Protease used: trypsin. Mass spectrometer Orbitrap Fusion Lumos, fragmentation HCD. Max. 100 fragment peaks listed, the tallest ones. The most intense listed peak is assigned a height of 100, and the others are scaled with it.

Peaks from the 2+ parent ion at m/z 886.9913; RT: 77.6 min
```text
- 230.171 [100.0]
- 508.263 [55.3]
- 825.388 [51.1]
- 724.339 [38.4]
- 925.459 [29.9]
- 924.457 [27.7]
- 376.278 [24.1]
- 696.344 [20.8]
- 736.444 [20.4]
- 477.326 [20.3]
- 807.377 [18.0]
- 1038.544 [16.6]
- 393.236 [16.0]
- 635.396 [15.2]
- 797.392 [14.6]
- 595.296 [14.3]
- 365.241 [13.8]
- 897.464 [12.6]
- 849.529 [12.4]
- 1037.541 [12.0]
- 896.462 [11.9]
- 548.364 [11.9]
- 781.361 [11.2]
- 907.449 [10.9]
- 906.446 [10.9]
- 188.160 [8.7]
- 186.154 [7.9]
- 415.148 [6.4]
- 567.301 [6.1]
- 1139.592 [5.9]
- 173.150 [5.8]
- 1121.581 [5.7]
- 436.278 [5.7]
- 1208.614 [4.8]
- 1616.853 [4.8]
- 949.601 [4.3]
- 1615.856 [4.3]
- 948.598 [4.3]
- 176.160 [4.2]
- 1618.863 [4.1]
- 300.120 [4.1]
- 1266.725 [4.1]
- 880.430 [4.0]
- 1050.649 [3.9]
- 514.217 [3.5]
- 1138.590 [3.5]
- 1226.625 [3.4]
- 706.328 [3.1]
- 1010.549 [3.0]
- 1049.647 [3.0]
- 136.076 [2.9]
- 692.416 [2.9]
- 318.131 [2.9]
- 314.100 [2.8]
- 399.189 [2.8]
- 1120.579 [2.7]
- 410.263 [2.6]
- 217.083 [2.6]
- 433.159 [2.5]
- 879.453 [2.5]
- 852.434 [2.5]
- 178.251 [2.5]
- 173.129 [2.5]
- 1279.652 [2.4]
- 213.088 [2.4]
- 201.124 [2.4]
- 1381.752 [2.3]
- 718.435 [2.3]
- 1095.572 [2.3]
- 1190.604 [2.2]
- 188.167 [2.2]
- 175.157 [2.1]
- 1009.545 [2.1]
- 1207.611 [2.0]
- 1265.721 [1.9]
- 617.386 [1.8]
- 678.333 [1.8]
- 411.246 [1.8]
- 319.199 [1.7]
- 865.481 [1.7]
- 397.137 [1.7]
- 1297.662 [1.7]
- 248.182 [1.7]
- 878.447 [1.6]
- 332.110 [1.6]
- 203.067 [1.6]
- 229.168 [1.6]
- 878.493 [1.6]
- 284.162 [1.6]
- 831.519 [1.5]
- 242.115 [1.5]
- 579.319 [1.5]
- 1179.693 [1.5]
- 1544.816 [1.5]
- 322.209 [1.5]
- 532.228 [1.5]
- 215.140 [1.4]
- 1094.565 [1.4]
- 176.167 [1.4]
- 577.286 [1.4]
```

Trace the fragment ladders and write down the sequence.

The neutral mass is 1771.968 Da for the 2+ precursor at m/z 886.9913.

y series (read from the C-terminus; start 19.018, water plus a proton):
y1 376.278: +357.260 = K(+229.16)
y2 477.326: +101.048 = T
y3 548.364: +71.038 = A
y4 635.396: +87.032 = S
y5 736.444: +101.048 = T
y6 849.529: +113.085 = L/I
y7 948.598: +99.069 = V
y8 1049.647: +101.049 = T
y10 1265.721: +216.074 = tentatively D + T, or E + S, order unknown
MH+ exceeds the last y ion by 507.25, corresponding to tentatively D + Y, or F + M, or M + M(+15.99), after taking off the terminal +229.16, order unknown

b ladder, read from the N-terminal end, beginning with a proton (1.007):
b1 393.236: +392.229 = Y with the terminal +229.16
b2 508.263: +115.027 = D
b3 595.296: +87.033 = S
b4 724.339: +129.043 = E
b5 825.388: +101.049 = T
b6 924.457: +99.069 = V
b7 1037.541: +113.084 = L/I
b8 1138.590: +101.049 = T

Sequence matched: (+229.16)-YDSETVITSATK(+229.16) (theoretical mass 1771.961 Da). The masses do not tell L from I, so that choice is not read from the ladders.

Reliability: high, 99%
Explained peaks: 136.076 (imm. Y); 173.129 (internal TV-CO); 201.124 (internal TV); 203.067 (internal DS); 215.140 (internal IT); 217.083 (internal SE); 230.171 (cleaved tag); 300.120 (internal SET-H2O); 314.100 (internal DSE-H2O); 318.131 (internal SET); 332.110 (internal DSE); 365.241 (a(1)); 376.278 (y(1)); 393.236 (b(1)); 433.159 (internal DSET); 477.326 (y(2)); 508.263 (b(2)); 548.364 (y(3)); 567.301 (a(3)); 577.286 (b(3)-H2O); 595.296 (b(3)); 617.386 (y(4)-H2O); 635.396 (y(4)); 696.344 (a(4)); 706.328 (b(4)-H2O); 718.435 (y(5)-H2O); 724.339 (b(4)); 736.444 (y(5)); 797.392 (a(5)); 807.377 (b(5)-H2O); 825.388 (b(5)); 831.519 (y(6)-H2O); 849.529 (y(6)); 896.462 (a(6)); 897.464 (a(6) isotope); 906.446 (b(6)-H2O); 907.449 (b(6)-H2O isotope); 924.457 (b(6)); 925.459 (b(6) isotope); 948.598 (y(7)); 949.601 (y(7) isotope); 1009.545 (a(7)); 1037.541 (b(7)); 1049.647 (y(8)); 1050.649 (y(8) isotope); 1120.579 (b(8)-H2O); 1138.590 (b(8)); 1207.611 (b(9)-H2O); 1265.721 (y(10))